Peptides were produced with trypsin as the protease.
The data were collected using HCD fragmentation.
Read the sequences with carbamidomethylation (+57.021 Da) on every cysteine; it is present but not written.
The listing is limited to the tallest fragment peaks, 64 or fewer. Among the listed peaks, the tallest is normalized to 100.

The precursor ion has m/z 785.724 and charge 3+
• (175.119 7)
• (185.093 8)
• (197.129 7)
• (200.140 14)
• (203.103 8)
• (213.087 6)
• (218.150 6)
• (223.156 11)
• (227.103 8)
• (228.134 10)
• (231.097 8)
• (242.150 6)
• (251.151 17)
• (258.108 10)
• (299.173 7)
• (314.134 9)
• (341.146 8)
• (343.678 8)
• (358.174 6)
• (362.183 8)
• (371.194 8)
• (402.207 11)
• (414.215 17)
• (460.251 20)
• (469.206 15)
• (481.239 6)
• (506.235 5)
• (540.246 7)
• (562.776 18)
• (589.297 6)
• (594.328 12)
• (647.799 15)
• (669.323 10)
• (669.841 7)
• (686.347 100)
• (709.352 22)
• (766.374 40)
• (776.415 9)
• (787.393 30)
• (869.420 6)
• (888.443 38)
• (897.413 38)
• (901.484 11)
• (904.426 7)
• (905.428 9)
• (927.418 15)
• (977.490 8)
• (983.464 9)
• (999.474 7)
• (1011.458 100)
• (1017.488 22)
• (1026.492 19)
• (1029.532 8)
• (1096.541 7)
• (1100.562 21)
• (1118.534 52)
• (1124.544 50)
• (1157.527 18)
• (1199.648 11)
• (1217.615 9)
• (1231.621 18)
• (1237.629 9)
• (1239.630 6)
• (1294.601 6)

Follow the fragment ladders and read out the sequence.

Converting the precursor at m/z 785.724 (3+) to neutral mass gives 2354.150 Da.

From a start of water plus a proton (19.018), the y ions read from the C-terminal end:
y2 218.150: +199.132 = a gap that may be A + K (this step gives no order)
y4 460.251: +242.101 = a gap that may be N + Q (this step gives no order)
y5 589.297: +129.046 = E
y6 686.347: +97.050 = P
y7 787.393: +101.046 = T
y8 888.443: +101.050 = T
y9 1017.488: +129.045 = E
y10 1118.534: +101.046 = T
y11 1231.621: +113.087 = L/I
MH+ - last y ion: 1123.54 = a gap (residues unknown)

b-ion ladder, read starting at the N-terminus, from a single proton (1.007):
b2 251.151: +250.144 = a gap that may be H + L/I (this step gives no order)
b4 481.239: +230.088 = a gap that may be E + T (this step gives no order)
b5 594.328: +113.089 = L/I
b6 709.352: +115.024 = D
b7 766.374: +57.022 = G
b8 897.413: +131.039 = M
b9 1011.458: +114.045 = N
b10 1124.544: +113.086 = L/I
b11 1237.629: +113.085 = L/I

Reading, N- to C-terminus: <gap 250.144><gap 230.088>LDGMNLLTETTPE<gap 242.101><gap 199.132> (unresolved stretches are given as masses). L is written for L/I.

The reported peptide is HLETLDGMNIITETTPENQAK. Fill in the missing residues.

- HL: calculated 250.143, observed 250.144
- ET: calculated 230.090, observed 230.088
- NQ: calculated 242.102, observed 242.101
- AK: calculated 199.132, observed 199.132
Whole peptide: calculated 2354.142 Da, measured 2354.150.

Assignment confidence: very strong, 99%
Peak assignments: 1011.46 [b9], 686.35 [y6], 1118.53 [y10], 1124.54 [b10], 766.37 [b7], 888.44 [y8], 897.41 [b8], 787.39 [y7], 1017.49 [y9], 709.35 [b6], 460.25 [y4], 1231.62 [y11], 562.78 [b10²⁺], 251.15 [b2], 469.21 [int(PENQ)], 200.14 [y2-H2O], 594.33 [b5], 223.16 [a2], 669.32 [y6-NH3], 228.13 [int(NI)], 1237.63 [b11], 983.46 [a9], 341.15 [int(PEN)], 231.10 [int(ET)], 185.09 [int(TT-H2O)], 362.18 [b3-H2O], 227.10 [int(PE)], 203.10 [int(TT)], 343.68 [y6²⁺], 669.84 [b12²⁺], 540.25 [int(PENQA)], 999.47 [y9-H2O], 1096.54 [a10], 869.42 [a8], 589.30 [y5], 481.24 [b4], 213.09 [int(ET-H2O)], 218.15 [y2], 506.24 [b9²⁺]